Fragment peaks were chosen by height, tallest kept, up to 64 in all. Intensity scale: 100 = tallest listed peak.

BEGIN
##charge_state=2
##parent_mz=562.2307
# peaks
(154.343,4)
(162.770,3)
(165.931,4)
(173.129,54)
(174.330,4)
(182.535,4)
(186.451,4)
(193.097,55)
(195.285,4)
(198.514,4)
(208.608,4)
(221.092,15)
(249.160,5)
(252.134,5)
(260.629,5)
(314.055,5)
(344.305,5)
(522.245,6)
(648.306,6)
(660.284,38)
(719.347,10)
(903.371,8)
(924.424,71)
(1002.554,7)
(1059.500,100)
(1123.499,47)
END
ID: GYGDAPDDDAK (60%)
Assigned peaks: 193.097 (a2), 221.092 (b2), 660.284 (y6), 903.371 (y9)

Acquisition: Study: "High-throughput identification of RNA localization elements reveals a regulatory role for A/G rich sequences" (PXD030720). organism=Mus musculus. Sample details: material: RNA pull-down eluate from differentiated neuronal cell lysate; extract: desthiobiotinylated RNA affinity purification. The digestion used trypsin. The spectra were recorded on Q Exactive HF. Fragment peaks have been charge-reduced to 1+ wherever their charge could be determined.